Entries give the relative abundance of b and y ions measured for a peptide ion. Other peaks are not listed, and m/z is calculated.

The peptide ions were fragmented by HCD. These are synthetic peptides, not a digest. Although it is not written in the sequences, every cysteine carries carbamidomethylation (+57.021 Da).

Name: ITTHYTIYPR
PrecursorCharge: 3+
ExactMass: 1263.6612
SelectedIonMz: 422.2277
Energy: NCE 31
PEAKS
m=812.430 i=1.00 y6+, m=475.248 i=0.99 y7++, m=649.367 i=0.73 y5+, m=576.296 i=0.69 y9++, m=435.235 i=0.52 y3+
m=548.319 i=0.36 y4+, m=175.119 i=0.33 y1+, m=272.172 i=0.33 y2+, m=525.772 i=0.27 y8++, m=949.489 i=0.17 y7+
m=453.246 i=0.12 b4+, m=215.139 i=0.10 b2+, m=717.357 i=0.08 b6+, m=545.782 i=0.03 b9++, m=325.187 i=0.02 y5++
m=136.589 i=0.02 y2++, m=1050.537 i=0.01 y8+, m=359.182 i=0.01 b6++, m=830.441 i=0.01 b7+, m=497.256 i=0.01 b8++
m=308.658 i=0.01 b5++

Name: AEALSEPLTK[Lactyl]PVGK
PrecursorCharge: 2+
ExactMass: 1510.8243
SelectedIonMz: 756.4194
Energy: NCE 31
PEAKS
m=911.556 i=1.00 y8+, m=272.124 i=0.97 b3+, m=201.087 i=0.65 b2+, m=400.255 i=0.63 y4+, m=1127.631 i=0.33 y10+
m=204.134 i=0.20 y2+, m=147.113 i=0.19 y1+, m=456.282 i=0.18 y8++, m=1040.599 i=0.14 y9+, m=701.419 i=0.14 y6+
m=601.283 i=0.10 b6+, m=600.372 i=0.09 y5+, m=1240.715 i=0.09 y11+, m=472.240 i=0.07 b5+, m=385.208 i=0.06 b4+
m=814.503 i=0.03 y7+, m=1311.752 i=0.03 y12+, m=698.336 i=0.01 b7+, m=605.322 i=0.01 b11++, m=1112.583 i=0.01 b10+
m=620.861 i=0.01 y11++, m=912.467 i=0.01 b9+, m=1308.705 i=0.01 b12+

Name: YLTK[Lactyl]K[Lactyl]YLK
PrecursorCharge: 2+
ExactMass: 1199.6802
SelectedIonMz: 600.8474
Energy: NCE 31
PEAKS
m=924.540 i=1.00 y6+, m=147.113 i=0.37 y1+, m=277.155 i=0.29 b2+, m=623.376 i=0.27 y4+, m=823.492 i=0.24 y5+
m=1037.624 i=0.16 y7+, m=423.260 i=0.16 y3+, m=260.197 i=0.14 y2+, m=462.774 i=0.14 y6++, m=519.316 i=0.07 y7++
m=778.435 i=0.06 b5+, m=378.202 i=0.04 b3+, m=578.318 i=0.03 b4+, m=412.250 i=0.02 y5++, m=941.498 i=0.01 b6+
m=471.253 i=0.01 b6++, m=389.721 i=0.01 b5++, m=289.663 i=0.01 b4++

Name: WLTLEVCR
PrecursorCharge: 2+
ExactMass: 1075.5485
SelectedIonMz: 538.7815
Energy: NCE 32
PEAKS
m=777.392 i=1.00 y6+, m=676.345 i=0.29 y5+, m=890.476 i=0.28 y7+, m=563.261 i=0.20 y4+, m=300.171 i=0.17 b2+
m=434.218 i=0.15 y3+, m=175.119 i=0.12 y1+, m=401.218 i=0.06 b3+, m=335.150 i=0.04 y2+, m=338.676 i=0.01 y5++
m=514.302 i=0.01 b4+

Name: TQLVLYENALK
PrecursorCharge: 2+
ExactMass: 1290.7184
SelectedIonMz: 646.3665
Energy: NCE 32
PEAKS
m=230.114 i=1.00 b2+, m=343.198 i=0.47 b3+, m=949.535 i=0.32 y8+, m=850.467 i=0.31 y7+, m=1062.619 i=0.29 y9+
m=737.383 i=0.21 y6+, m=445.277 i=0.17 y4+, m=574.320 i=0.15 y5+, m=147.113 i=0.11 y1+, m=442.266 i=0.07 b4+
m=260.197 i=0.06 y2+, m=1032.536 i=0.02 b9+, m=718.413 i=0.01 b6+, m=847.456 i=0.01 b7+, m=961.499 i=0.01 b8+

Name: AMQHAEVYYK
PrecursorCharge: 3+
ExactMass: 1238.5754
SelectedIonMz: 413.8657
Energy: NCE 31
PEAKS
m=147.113 i=1.00 y1+, m=455.227 i=0.77 y7++, m=772.388 i=0.61 y6+, m=310.176 i=0.56 y2+, m=473.239 i=0.39 y3+
m=909.446 i=0.37 y7+, m=584.776 i=0.23 y9++, m=572.308 i=0.21 y4+, m=701.350 i=0.21 y5+, m=519.256 i=0.15 y8++
m=203.085 i=0.14 b2+, m=668.282 i=0.10 b6+, m=767.350 i=0.08 b7+, m=930.414 i=0.05 b8+, m=237.123 i=0.04 y3++
m=1037.505 i=0.02 y8+, m=539.240 i=0.02 b5+, m=286.658 i=0.01 y4++, m=331.143 i=0.01 b3+

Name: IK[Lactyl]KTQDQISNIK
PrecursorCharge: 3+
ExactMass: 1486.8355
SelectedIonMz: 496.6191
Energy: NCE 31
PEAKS
m=393.721 i=1.00 b6++, m=461.272 i=0.55 y4+, m=786.436 i=0.43 b6+, m=574.356 i=0.42 y5+, m=147.113 i=0.19 y1+
m=817.441 i=0.18 y7+, m=702.414 i=0.13 y6+, m=374.240 i=0.13 y3+, m=442.302 i=0.11 b3+, m=314.207 i=0.08 b2+
m=260.197 i=0.08 y2+, m=671.409 i=0.05 b5+, m=336.208 i=0.05 b5++, m=231.140 i=0.05 y4++, m=687.883 i=0.03 y11++
m=945.500 i=0.03 y8+, m=914.494 i=0.03 b7+, m=457.751 i=0.02 b7++, m=543.350 i=0.01 b4+, m=287.682 i=0.01 y5++
m=614.830 i=0.01 b10++

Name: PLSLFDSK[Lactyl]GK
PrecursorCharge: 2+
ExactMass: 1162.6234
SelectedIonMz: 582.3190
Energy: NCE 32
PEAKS
m=953.494 i=1.00 y8+, m=211.144 i=0.60 b2+, m=298.176 i=0.51 b3+, m=147.113 i=0.47 y1+, m=753.378 i=0.35 y6+
m=866.462 i=0.33 y7+, m=491.282 i=0.23 y4+, m=606.309 i=0.22 y5+, m=1066.578 i=0.16 y9+, m=204.134 i=0.14 y2+
m=477.251 i=0.06 y8++, m=960.504 i=0.05 b8+, m=404.250 i=0.05 y3+, m=558.329 i=0.03 b5+, m=533.793 i=0.03 y9++
m=1017.525 i=0.01 b9+

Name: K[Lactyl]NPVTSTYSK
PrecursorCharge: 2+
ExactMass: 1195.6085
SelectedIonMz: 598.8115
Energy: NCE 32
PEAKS
m=882.457 i=1.00 y8+, m=315.166 i=0.38 b2+, m=147.113 i=0.34 y1+, m=686.336 i=0.29 y6+, m=585.288 i=0.19 y5+
m=441.732 i=0.16 y8++, m=996.500 i=0.14 y9+, m=498.256 i=0.10 y4+, m=234.145 i=0.08 y2+, m=397.208 i=0.08 y3+
m=511.287 i=0.04 b4+, m=785.404 i=0.04 y7+, m=412.219 i=0.03 b3+, m=525.759 i=0.01 b9++, m=1050.510 i=0.01 b9+

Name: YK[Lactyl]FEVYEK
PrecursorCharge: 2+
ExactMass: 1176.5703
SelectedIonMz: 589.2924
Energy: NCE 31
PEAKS
m=814.398 i=1.00 y6+, m=364.187 i=0.49 b2+, m=147.113 i=0.47 y1+, m=276.155 i=0.39 y2+, m=439.219 i=0.38 y3+
m=667.330 i=0.32 y5+, m=538.287 i=0.24 y4+, m=1014.514 i=0.21 y7+, m=511.255 i=0.21 b3+, m=507.761 i=0.16 y7++
m=640.298 i=0.14 b4+, m=739.366 i=0.06 b5+, m=370.187 i=0.02 b5++, m=902.429 i=0.01 b6+, m=407.703 i=0.01 y6++

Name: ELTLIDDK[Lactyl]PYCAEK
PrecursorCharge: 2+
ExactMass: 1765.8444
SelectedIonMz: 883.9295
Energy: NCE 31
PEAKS
m=344.182 i=1.00 b3+, m=243.134 i=0.69 b2+, m=347.193 i=0.42 y3+, m=147.113 i=0.34 y1+, m=457.266 i=0.33 b4+
m=570.350 i=0.12 b5+, m=1310.593 i=0.05 y10+, m=967.455 i=0.03 y7+, m=685.377 i=0.03 b6+, m=800.404 i=0.02 b7+

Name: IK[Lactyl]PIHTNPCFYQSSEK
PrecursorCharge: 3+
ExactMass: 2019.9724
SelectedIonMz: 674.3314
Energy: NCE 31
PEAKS
m=314.207 i=1.00 b2+, m=741.341 i=0.64 y6+, m=147.113 i=0.58 y1+, m=450.219 i=0.47 y4+, m=276.155 i=0.37 y2+
m=331.205 i=0.26 b5++, m=363.187 i=0.26 y3+, m=578.278 i=0.24 y5+, m=888.410 i=0.09 y7+, m=438.751 i=0.09 b7++
m=829.903 i=0.05 b13++, m=937.941 i=0.04 b15++, m=1048.440 i=0.04 y8+, m=524.344 i=0.02 b4+, m=381.729 i=0.02 b6++

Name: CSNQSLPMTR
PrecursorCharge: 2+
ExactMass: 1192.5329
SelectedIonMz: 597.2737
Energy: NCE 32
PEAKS
m=504.260 i=1.00 y4+, m=704.376 i=0.70 y6+, m=946.477 i=0.47 y8+, m=175.119 i=0.42 y1+, m=832.435 i=0.32 y7+
m=248.070 i=0.30 b2+, m=617.344 i=0.23 y5+, m=490.171 i=0.13 b4+, m=407.207 i=0.13 y3+, m=362.113 i=0.12 b3+
m=577.203 i=0.09 b5+, m=1033.510 i=0.08 y9+, m=918.381 i=0.03 b8+

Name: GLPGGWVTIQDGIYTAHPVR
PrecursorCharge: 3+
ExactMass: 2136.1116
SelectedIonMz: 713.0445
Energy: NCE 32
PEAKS
m=843.447 i=1.00 y7+, m=371.240 i=0.87 y3+, m=680.384 i=0.56 y6+, m=508.299 i=0.53 y4+, m=735.889 i=0.51 y13++
m=422.227 i=0.38 y7++, m=1013.553 i=0.37 y9+, m=1128.580 i=0.37 y10+, m=785.423 i=0.32 y14++, m=175.119 i=0.30 y1+
m=579.336 i=0.29 y5+, m=1256.638 i=0.28 y11+, m=628.823 i=0.28 y11++, m=1124.573 i=0.22 b11+, m=171.113 i=0.22 b2+
m=340.696 i=0.21 y6++, m=685.365 i=0.19 y12++, m=984.010 i=0.19 y18++, m=507.280 i=0.17 y9++, m=1470.770 i=0.15 y13+
m=935.484 i=0.14 y17++, m=1369.722 i=0.11 y12+, m=564.793 i=0.10 y10++, m=956.531 i=0.10 y8+, m=290.172 i=0.08 y5++
m=268.166 i=0.07 b3+, m=878.462 i=0.07 y15++, m=906.973 i=0.07 y16++, m=325.187 i=0.06 b4+, m=382.208 i=0.06 b5+
m=667.356 i=0.06 b7+, m=274.187 i=0.05 y2+, m=568.288 i=0.05 b6+, m=254.653 i=0.04 y4++, m=186.124 i=0.03 y3++
m=478.769 i=0.03 y8++, m=1181.595 i=0.03 b12+, m=1569.838 i=0.01 y14+, m=881.488 i=0.01 b9+, m=1040.552 i=0.01 y19++